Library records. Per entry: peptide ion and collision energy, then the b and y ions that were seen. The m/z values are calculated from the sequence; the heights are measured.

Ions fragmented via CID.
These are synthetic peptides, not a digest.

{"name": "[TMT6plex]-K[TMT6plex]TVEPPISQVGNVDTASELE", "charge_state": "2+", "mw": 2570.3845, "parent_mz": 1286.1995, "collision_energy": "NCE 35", "mz_values": [916.587, 962.051, 1655.812, 1156.131, 1212.673, 904.538, 1537.935, 1223.776, 855.004, 1048.094, 787.544, 1438.867, 587.428, 1012.575, 1091.610, 769.471, 1013.640, 1808.068, 688.476, 1310.808, 1709.000, 797.982, 1034.464, 1133.532, 1594.957, 1923.095, 1348.623, 649.304, 1110.692, 1261.591, 764.331], "intensity_values": [100.00, 40.99, 40.99, 35.01, 34.01, 27.00, 26.00, 24.00, 16.00, 16.00, 13.00, 13.00, 11.00, 10.00, 10.00, 8.00, 8.00, 7.00, 6.00, 6.00, 6.00, 5.00, 5.00, 4.00, 4.00, 4.00, 3.00, 2.00, 2.00, 2.00, 1.00], "label": ["b4", "b14^2", "y16", "b18^2", "b19^2", "b13^2", "b10", "b7", "b12^2", "b16^2", "b3", "b9", "b1", "b15^2", "b17^2", "b10^2", "b5", "b13", "b2", "b8", "b12", "b11^2", "y10", "y11", "b11", "b14", "y13", "y6", "b6", "y12", "y7"]}

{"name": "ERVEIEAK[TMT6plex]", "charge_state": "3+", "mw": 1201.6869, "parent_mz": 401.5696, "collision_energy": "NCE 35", "mz_values": [378.698, 447.313, 376.276, 414.217, 224.160, 288.681, 627.346, 514.262, 537.329, 756.389, 314.177, 576.355, 345.223, 385.219, 459.279, 286.151, 188.642, 257.635, 409.745], "intensity_values": [100.00, 100.00, 85.01, 70.02, 35.01, 25.00, 25.00, 22.00, 20.00, 16.00, 13.00, 11.00, 10.00, 9.00, 4.00, 2.00, 1.00, 1.00, 1.00], "label": ["b6^2", "y2", "y1", "b7^2", "y2^2", "y3^2", "b5", "b4", "y7^2", "b6", "b5^2", "y3", "y4^2", "b3", "y6^2", "b2", "y1^2", "b4^2", "y5^2"]}

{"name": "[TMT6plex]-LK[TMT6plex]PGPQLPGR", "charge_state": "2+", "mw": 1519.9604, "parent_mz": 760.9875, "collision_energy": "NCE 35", "mz_values": [821.463, 700.512, 596.895, 540.352, 589.864, 1192.782, 1178.721, 673.932, 329.193, 1079.698, 343.254, 724.410, 667.389, 854.586, 1346.856, 442.277, 476.323, 797.565], "intensity_values": [100.00, 79.98, 32.50, 28.76, 22.50, 22.50, 13.75, 11.25, 10.00, 10.00, 8.75, 7.50, 6.25, 6.25, 6.25, 3.75, 2.50, 1.25], "label": ["y8", "b2", "b7^2", "b6^2", "y9^2", "b7", "y9", "b9^2", "y3", "b6", "b1", "y7", "y6", "b4", "b9", "y4", "b5^2", "b3"]}

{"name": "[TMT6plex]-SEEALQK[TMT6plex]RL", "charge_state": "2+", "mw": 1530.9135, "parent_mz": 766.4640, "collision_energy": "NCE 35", "mz_values": [700.917, 957.641, 575.287, 1086.683, 543.845, 446.245, 479.324, 622.866, 646.325, 645.461, 887.467, 1215.726, 886.604, 759.409, 317.202, 773.519, 1244.725, 288.203, 608.367, 387.263, 443.805], "intensity_values": [100.00, 43.99, 37.99, 29.00, 26.00, 25.00, 21.00, 15.00, 15.00, 12.00, 12.00, 12.00, 11.00, 10.00, 8.00, 7.00, 7.00, 3.00, 3.00, 2.00, 2.00], "label": ["b8^2", "y6", "b3", "y7", "y7^2", "b2", "y6^2", "b7^2", "b4", "y3", "b6", "y8", "y5", "b5", "b1", "y4", "b7", "y2", "y8^2", "y4^2", "y5^2"]}

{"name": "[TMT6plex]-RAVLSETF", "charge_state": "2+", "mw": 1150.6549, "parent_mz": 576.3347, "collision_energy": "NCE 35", "mz_values": [493.795, 443.271, 885.536, 267.134, 669.461, 378.750, 556.377, 986.583, 335.234, 756.493, 386.271, 457.308, 166.086, 483.209, 396.177, 695.361], "intensity_values": [100.00, 77.98, 25.00, 18.99, 13.00, 11.00, 10.00, 9.00, 7.00, 7.00, 6.00, 5.00, 4.00, 3.00, 1.00, 1.00], "label": ["b7^2", "b6^2", "b6", "y2", "b4", "b5^2", "b3", "b7", "b4^2", "b5", "b1", "b2", "y1", "y4", "y3", "y6"]}

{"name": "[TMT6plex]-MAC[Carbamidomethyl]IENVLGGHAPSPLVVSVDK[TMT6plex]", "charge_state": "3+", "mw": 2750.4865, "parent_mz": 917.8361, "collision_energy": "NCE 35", "mz_values": [1269.762, 741.873, 706.355, 1274.643, 834.405, 677.403, 776.472, 1085.677, 376.276, 1160.600, 1188.616, 1047.516, 988.624, 1038.053, 1340.799, 1217.622, 1591.901, 705.363, 875.540, 948.448, 739.432, 1411.702, 491.303, 852.996, 1482.740, 590.371, 592.278, 670.903, 938.984, 1172.709, 1196.149, 796.454, 902.530, 361.211, 586.858, 635.384, 767.943, 790.400, 1024.073, 1477.858, 432.248], "intensity_values": [100.00, 91.02, 77.98, 23.00, 22.00, 21.00, 18.99, 18.99, 18.01, 18.01, 18.01, 16.00, 15.00, 15.00, 13.00, 11.00, 9.00, 8.00, 8.00, 8.00, 7.00, 7.00, 6.00, 6.00, 6.00, 5.00, 4.00, 4.00, 4.00, 4.00, 4.00, 3.00, 3.00, 2.00, 2.00, 2.00, 2.00, 2.00, 2.00, 2.00, 1.00], "label": ["y10", "b12^2", "b11^2", "b10", "b5", "y4", "y5", "y8", "y1", "b8", "b21^2", "b7", "y7", "b18^2", "y11", "b9", "y14", "b4", "y6", "b6", "y12^2", "b11", "y2", "y15^2", "b12", "y3", "b3", "y11^2", "b16^2", "y9", "y21^2", "y14^2", "y16^2", "b1", "y9^2", "y10^2", "y13^2", "b13^2", "y18^2", "y12", "b2"]}

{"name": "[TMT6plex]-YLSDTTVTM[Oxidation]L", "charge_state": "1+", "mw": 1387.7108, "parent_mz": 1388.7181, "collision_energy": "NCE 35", "mz_values": [1009.540, 708.377, 1110.588, 910.472, 1257.623, 809.424, 506.318, 593.350, 393.234, 996.492], "intensity_values": [100.00, 71.00, 58.98, 50.98, 24.00, 22.00, 9.00, 8.00, 2.00, 2.00], "label": ["b7", "b4", "b8", "b6", "b9", "b5", "b2", "b3", "b1", "y9"]}

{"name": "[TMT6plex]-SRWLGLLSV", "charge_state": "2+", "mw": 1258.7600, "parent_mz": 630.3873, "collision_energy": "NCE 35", "mz_values": [571.848, 528.332, 471.790, 472.290, 942.572, 1055.656, 943.572, 473.303, 205.118, 415.248, 772.467, 829.488, 386.737, 431.286, 659.383, 787.471, 318.202, 601.392, 1142.688], "intensity_values": [100.00, 81.01, 25.00, 16.00, 15.00, 13.00, 11.00, 6.00, 5.00, 5.00, 4.00, 4.00, 3.00, 3.00, 2.00, 2.00, 1.00, 1.00, 1.00], "label": ["b8^2", "b7^2", "b6^2", "y8^2", "b6", "b7", "y8", "b2", "y2", "b5^2", "b4", "b5", "b4^2", "y4", "b3", "y7", "y3", "y6", "b8"]}

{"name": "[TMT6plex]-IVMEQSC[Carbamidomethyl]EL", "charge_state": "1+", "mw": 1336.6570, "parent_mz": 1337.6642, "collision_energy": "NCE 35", "mz_values": [1206.570, 830.464, 702.406, 917.496, 1077.527, 573.363, 442.323, 995.417, 896.349], "intensity_values": [100.00, 50.98, 39.99, 30.00, 29.00, 17.00, 16.00, 3.00, 1.00], "label": ["b8", "b5", "b4", "b6", "b7", "b3", "b2", "y8", "y7"]}

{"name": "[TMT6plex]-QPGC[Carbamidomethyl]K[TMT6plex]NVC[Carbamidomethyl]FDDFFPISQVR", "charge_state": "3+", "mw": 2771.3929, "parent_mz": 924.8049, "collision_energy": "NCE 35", "mz_values": [1208.093, 890.432, 993.552, 1037.500, 1108.579, 832.918, 699.415, 358.229, 963.966, 701.870, 846.483, 1299.648, 572.321, 872.412, 1142.568, 621.855, 1143.635, 1530.705, 1131.056, 1223.605, 1370.674, 489.278, 1159.567, 1186.084, 1250.114, 672.334, 1086.026, 1242.703, 512.303, 515.299, 1029.592, 1051.041, 1629.773, 455.282, 497.279, 612.306, 765.856, 815.390], "intensity_values": [100.00, 91.99, 36.01, 32.01, 27.00, 26.00, 23.00, 21.00, 17.00, 15.00, 15.00, 15.00, 11.00, 9.00, 8.00, 7.00, 6.00, 6.00, 5.00, 5.00, 5.00, 4.00, 4.00, 4.00, 4.00, 3.00, 3.00, 3.00, 2.00, 2.00, 2.00, 2.00, 2.00, 1.00, 1.00, 1.00, 1.00, 1.00], "label": ["y18^2", "b11^2", "y8", "b13^2", "y9", "b10^2", "y6", "b1", "b12^2", "b8^2", "y7", "b18^2", "b6^2", "y14^2", "b15^2", "b7^2", "b6", "y12", "y16^2", "y10", "y11", "y4", "y17^2", "b16^2", "b17^2", "b4", "b14^2", "b7", "b3", "b5^2", "b5", "y15^2", "y13", "b2", "y8^2", "y10^2", "y12^2", "y13^2"]}

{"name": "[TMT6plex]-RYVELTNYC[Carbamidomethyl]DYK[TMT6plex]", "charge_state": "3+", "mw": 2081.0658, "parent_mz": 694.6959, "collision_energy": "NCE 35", "mz_values": [539.339, 553.314, 772.374, 634.845, 654.366, 814.397, 376.276, 714.861, 653.321, 977.460, 389.226, 445.768, 1105.620, 496.292, 853.906, 991.577, 890.530, 386.271, 489.234, 549.335, 648.403, 777.446, 1091.503, 1268.684, 275.171, 546.255, 767.376, 848.908, 1192.551, 1305.635, 327.687, 717.842], "intensity_values": [100.00, 85.45, 67.29, 63.62, 63.62, 56.35, 49.10, 41.82, 30.91, 27.27, 23.63, 14.55, 14.55, 12.73, 12.73, 10.91, 7.28, 5.45, 5.45, 5.45, 5.45, 5.45, 5.45, 5.45, 3.64, 3.64, 3.64, 3.64, 3.64, 3.64, 1.82, 1.82], "label": ["y2", "b7^2", "b10^2", "b8^2", "y3", "y4", "y1", "b9^2", "y8^2", "y5", "b4^2", "b5^2", "b7", "b6^2", "b11^2", "b6", "b5", "b1", "y5^2", "b2", "b3", "b4", "y6", "b8", "b2^2", "y6^2", "y10^2", "y11^2", "y7", "y8", "y3^2", "y9^2"]}

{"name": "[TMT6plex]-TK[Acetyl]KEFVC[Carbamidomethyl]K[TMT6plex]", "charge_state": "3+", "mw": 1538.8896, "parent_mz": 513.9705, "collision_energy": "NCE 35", "mz_values": [536.306, 635.375, 502.803, 453.268, 376.276, 379.734, 315.213, 782.443, 582.818, 629.418, 758.461, 318.191, 391.725, 268.657, 501.323, 456.247, 911.486, 905.529, 331.218, 1004.598], "intensity_values": [100.00, 68.02, 43.99, 31.01, 25.00, 21.00, 16.00, 11.00, 8.00, 7.00, 6.00, 5.00, 5.00, 4.00, 4.00, 3.00, 3.00, 2.00, 1.00, 1.00], "label": ["y2", "y3", "b6^2", "b5^2", "y1", "b4^2", "b3^2", "y4", "b7^2", "b3", "b4", "y3^2", "y4^2", "y2^2", "b2", "y5^2", "y5", "b5", "b1", "b6"]}

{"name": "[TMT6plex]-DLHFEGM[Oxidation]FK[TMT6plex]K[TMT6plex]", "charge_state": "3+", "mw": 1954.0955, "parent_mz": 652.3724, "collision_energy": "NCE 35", "mz_values": [542.833, 345.197, 871.451, 805.960, 595.340, 749.418, 376.276, 458.281, 607.354, 440.805, 680.889, 790.421, 742.409, 733.534, 367.270, 611.792, 538.258, 514.322, 928.473, 436.229, 464.740, 880.602, 371.708, 298.174, 1075.508, 1084.659], "intensity_values": [100.00, 97.31, 89.21, 59.47, 56.74, 56.74, 51.37, 45.95, 45.95, 35.13, 35.13, 32.42, 29.74, 21.62, 18.92, 18.92, 16.21, 13.51, 13.51, 10.81, 10.81, 10.81, 8.11, 5.40, 5.40, 5.40], "label": ["y5^2", "b1", "b5", "y9^2", "b3", "y8^2", "y1", "b2", "y6^2", "y3^2", "y7^2", "b9^2", "b4", "y2", "y2^2", "b8^2", "b7^2", "y4^2", "b6", "b5^2", "b6^2", "y3", "b4^2", "b3^2", "b7", "y5"]}

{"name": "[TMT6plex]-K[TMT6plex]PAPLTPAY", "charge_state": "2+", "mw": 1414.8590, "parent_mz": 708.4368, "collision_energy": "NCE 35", "mz_values": [533.855, 1066.703, 617.900, 587.428, 483.331, 350.171, 755.518, 965.655, 829.445, 661.356, 451.219, 253.118, 426.789, 582.381], "intensity_values": [100.00, 66.99, 49.00, 28.00, 27.00, 24.00, 15.00, 14.00, 11.00, 7.00, 5.00, 2.00, 2.00, 2.00], "label": ["b6^2", "b6", "b8^2", "b1", "b5^2", "y3", "b3", "b5", "y8", "y6", "y4", "y2", "b4^2", "b7^2"]}